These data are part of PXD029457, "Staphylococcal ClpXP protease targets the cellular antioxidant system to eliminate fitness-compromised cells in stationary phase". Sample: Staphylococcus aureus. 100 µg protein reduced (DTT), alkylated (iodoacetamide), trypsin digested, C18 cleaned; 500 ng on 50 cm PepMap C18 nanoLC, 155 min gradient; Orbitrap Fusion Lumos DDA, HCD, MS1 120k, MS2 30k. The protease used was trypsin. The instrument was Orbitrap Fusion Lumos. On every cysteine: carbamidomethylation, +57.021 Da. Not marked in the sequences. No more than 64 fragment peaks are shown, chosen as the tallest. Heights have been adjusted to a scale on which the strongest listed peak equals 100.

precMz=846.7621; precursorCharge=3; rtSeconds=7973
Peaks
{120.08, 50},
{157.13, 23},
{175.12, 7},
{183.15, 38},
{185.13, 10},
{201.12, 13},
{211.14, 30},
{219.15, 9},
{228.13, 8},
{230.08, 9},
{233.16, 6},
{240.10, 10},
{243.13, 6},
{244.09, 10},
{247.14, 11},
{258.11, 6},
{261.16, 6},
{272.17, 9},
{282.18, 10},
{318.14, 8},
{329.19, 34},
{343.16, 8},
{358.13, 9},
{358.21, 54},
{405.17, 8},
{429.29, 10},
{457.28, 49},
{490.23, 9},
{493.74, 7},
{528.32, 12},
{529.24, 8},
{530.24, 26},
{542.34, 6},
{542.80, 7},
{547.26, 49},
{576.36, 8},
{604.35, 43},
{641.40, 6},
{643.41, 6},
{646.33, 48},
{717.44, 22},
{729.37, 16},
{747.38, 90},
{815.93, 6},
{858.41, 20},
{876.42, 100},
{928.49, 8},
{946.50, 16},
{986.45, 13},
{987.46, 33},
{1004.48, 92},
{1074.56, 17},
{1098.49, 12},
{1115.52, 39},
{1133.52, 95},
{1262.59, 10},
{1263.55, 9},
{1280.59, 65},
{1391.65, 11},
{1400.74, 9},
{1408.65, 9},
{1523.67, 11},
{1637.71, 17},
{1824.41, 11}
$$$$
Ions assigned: 876.42 y7; 1133.52 y9; 1004.48 y8; 747.38 y6; 1280.59 y10; 358.21 int(PIF); 120.08 imm(F); 457.28 int(PIFV); 547.26 y4; 646.33 y5; 604.35 int(PIFVF); 1115.52 y9-H2O; 183.15 int(IP-CO); 329.19 y3; 987.46 y8-NH3; 211.14 int(IP); 530.24 y4-NH3; 157.13 a2; 717.44 int(PIFVFL); 858.41 y7-H2O; 1637.71 y13; 729.37 y6-H2O; 201.12 int(TV); 986.45 y8-H2O; 247.14 int(FV); 1523.67 y12; 282.18 b3; 1262.59 y10-H2O; 240.10 int(EQ-H2O); 244.09 int(DQ); 185.13 b2; 272.17 y2; 1408.65 y11; 490.23 int(FLND); 219.15 int(FV-CO); 1263.55 y10-NH3; 358.13 int(NDQ); 230.08 int(ND); 228.13 int(LN); 405.17 int(QFE); 343.16 int(LND); 318.14 int(VW[+31.9898]); 175.12 y1; 493.74 y8-H2O^2+; 641.40 b6; 261.16 int(IF); 233.16 int(IF-CO); 542.34 b5; 258.11 int(EQ)
Peptide candidates: {"AIPIFVFLNDQFEQETVW[+31.9898]GPR": "very likely, 90%"}
Modified residues: dioxidation on W18 | Theoretical neutral mass: 2537.2591 Da | Precursor mass error: +2.1 ppm | Matched intensity: 90% | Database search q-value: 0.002 | Observed mass: 2537.264 Da